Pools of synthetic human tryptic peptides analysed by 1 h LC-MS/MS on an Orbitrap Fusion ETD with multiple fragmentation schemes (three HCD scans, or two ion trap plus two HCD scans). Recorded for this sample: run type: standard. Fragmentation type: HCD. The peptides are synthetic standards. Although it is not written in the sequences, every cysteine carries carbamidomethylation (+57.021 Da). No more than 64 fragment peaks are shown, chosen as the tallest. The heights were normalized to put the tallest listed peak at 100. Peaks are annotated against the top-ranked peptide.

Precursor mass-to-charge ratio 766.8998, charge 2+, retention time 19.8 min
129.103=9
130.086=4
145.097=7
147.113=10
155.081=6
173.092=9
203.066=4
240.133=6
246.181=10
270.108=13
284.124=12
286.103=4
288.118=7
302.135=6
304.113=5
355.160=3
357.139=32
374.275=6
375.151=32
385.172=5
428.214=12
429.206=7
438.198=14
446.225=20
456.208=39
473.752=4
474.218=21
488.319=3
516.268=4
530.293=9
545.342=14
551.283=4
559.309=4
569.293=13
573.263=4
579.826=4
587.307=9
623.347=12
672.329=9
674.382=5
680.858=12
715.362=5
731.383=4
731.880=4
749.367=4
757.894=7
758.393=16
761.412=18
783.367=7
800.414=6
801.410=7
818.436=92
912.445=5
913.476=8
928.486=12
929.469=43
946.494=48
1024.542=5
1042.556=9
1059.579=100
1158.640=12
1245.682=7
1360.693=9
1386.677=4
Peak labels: 147.113 (y1 +K); 246.181 (y2 +V); 374.275 (y3 +K); 488.319 (y4 +N); 545.342 (y5 +G); 674.382 (y6 +E); 761.412 (y7 +S); 818.436 (y8 +G); 946.494 (y9 +Q); 473.752 (y9^2); 1059.579 (y10 +L); 530.293 (y10^2); 1158.640 (y11 +V); 579.826 (y11^2); 1245.682 (y12 +S); 623.347 (y12^2); 1360.693 (y13 +D); 680.858 (y13^2); 731.383 (y14^2 +T); 173.092 (b2 +AT); 288.118 (b3 +D); 375.151 (b4 +S); 474.218 (b5 +V); 587.307 (b6 +L); 715.362 (b7 +Q); 1386.677 (b14); 129.103 (y1-18); 130.086 (y1-17); 801.410 (y8-17); 928.486 (y9-18); 929.469 (y9-17); 1042.556 (y10-17); 155.081 (b2-18); 270.108 (b3-18); 357.139 (b4-18); 456.208 (b5-18); 569.293 (b6-18); 145.097 (a2); 446.225 (a5); 559.309 (a6); 757.894 (precursor-18^2); 758.393 (precursor-17^2); 203.066 (int(DS)); 284.124 (int(DSV-18)); 286.103 (int(TDS-18)); 302.135 (int(DSV)); 304.113 (int(TDS)); 429.206 (int(EGNK)); 731.880 (y14^2 iso1)
Sequence: ATDSVLQGSEGNKVK
Estimated probability: 99%
Mods: none
Calculated monoisotopic mass: 1531.7842 Da
Precursor error: +0.6 ppm
Backbone bonds with an ion: 14 of 14
Precursor neutral mass: 1531.785 Da
Order taken from the database: none